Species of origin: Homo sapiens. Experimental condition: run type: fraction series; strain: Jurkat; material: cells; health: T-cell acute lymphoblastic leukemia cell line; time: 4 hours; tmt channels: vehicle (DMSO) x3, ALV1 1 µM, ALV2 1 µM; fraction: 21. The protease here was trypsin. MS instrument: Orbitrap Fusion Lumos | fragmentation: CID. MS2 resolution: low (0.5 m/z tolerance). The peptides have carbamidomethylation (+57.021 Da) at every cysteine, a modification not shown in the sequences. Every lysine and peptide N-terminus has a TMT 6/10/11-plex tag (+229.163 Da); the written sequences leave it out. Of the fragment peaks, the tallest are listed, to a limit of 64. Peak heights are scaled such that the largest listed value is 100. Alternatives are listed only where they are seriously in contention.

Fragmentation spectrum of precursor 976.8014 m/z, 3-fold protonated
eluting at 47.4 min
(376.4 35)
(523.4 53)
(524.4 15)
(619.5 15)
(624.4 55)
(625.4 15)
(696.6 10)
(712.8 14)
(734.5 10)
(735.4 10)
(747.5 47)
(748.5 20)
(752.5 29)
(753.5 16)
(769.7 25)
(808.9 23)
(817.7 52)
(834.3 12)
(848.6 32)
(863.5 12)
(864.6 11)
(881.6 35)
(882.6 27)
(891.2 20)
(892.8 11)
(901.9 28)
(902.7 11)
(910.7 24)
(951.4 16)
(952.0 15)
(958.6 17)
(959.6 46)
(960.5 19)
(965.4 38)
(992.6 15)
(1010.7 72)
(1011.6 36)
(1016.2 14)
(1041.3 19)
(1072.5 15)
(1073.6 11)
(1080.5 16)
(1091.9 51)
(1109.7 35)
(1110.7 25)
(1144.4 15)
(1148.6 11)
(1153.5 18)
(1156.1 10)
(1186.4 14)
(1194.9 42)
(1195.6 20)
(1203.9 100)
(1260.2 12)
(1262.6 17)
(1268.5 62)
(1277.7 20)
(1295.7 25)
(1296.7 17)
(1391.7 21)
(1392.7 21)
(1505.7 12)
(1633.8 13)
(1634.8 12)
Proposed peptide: NSSTQTQN(+0.98)GNENQGEVEEQTFK (prob. 0.85) / NSSTQTQNGN(+0.98)ENQGEVEEQTFK (prob. 0.05) / NSSTQTQ(+0.98)NGNENQGEVEEQTFK (prob. 0.05)
PTMs: deamidation on N8; Theoretical neutral mass: 2927.3786 Da; Precursor mass error: +1.3 ppm; Explained intensity: 76%; Bond coverage: 15 of 21; Protein match: A-kinase anchor protein 9 (AKAP9, Q99996); Location: 1680-1701; Organism: Homo sapiens
Annotation (first sequence): 376.4 is y1, 523.4 is y2, 624.4 is y3, 752.5 is y4, 881.6 is y5, 1010.7 is y6, 1109.7 is y7, 1295.7 is y9, 769.7 is y11++, 834.3 is y12++, 891.2 is y13++, 1041.3 is y16++, 1091.9 is y17++, 619.5 is b4, 747.5 is b5, 848.6 is b6, 1148.6 is b9, 1262.6 is b10, 1391.7 is b11, 696.6 is b11++, 1505.7 is b12, 1633.8 is b13, 817.7 is b13++, 1203.9 is b20++, 734.5 is y4-H2O, 863.5 is y5-H2O, 992.6 is y6-H2O, 958.6 is b7-H2O, 959.6 is b7-NH3, 1194.9 is b20-H2O++, 1268.5 is b21-H2O++, 910.7 is b15++ or y14-H2O++, 524.4 is y2 isotope, 625.4 is y3 isotope, 748.5 is b5 isotope, 960.5 is b7-NH3 isotope, 1011.6 is y6 isotope, 1110.7 is y7 isotope, 1296.7 is y9 isotope, 1392.7 is b11 isotope, 1634.8 is b13 isotope